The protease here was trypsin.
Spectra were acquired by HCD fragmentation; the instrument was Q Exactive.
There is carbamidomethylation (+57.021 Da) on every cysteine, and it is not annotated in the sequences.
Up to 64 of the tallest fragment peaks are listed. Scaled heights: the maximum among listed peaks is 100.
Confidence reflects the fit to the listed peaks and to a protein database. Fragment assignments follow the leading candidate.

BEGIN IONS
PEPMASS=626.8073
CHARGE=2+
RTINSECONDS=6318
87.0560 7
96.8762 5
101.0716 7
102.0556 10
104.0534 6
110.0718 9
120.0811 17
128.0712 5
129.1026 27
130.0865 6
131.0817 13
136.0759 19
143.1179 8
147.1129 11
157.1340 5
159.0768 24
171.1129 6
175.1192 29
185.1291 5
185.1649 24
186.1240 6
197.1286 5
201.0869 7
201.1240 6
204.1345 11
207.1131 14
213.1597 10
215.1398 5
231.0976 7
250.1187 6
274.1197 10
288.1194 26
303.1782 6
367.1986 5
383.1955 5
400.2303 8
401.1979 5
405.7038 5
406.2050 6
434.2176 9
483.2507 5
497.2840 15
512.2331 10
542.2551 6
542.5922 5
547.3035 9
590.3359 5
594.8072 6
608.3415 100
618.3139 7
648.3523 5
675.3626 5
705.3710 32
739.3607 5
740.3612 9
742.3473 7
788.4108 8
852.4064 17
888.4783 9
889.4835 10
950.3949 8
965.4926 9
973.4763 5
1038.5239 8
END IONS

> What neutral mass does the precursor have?
Evaluating 2 × (m/z − 1.00728) gives 1251.600 Da.

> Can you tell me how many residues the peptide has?
It contains 11 residues.

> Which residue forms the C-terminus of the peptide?
The residue is arginine (R).

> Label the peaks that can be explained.
175.1192 [y1], 303.1782 [y2], 434.2176 [y3], 547.3035 [y4], 648.3523 [y5], 705.3710 [y6], 852.4064 [y7], 965.4926 [y8], 483.2507 [y8^2+], 159.0768 [b2], 288.1194 [b3], 788.4108 [y7-CH4SO], 383.1955 [b4-H2O], 131.0817 [a2], 594.8072 [parent-CH4SO^2+], 101.0716 [immonium Q], 102.0556 [immonium E], 104.0534 [immonium M]

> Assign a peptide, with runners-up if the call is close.
SAELM[+15.9949]GTLMQR (prob. 0.99)

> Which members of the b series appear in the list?
b2 and b3.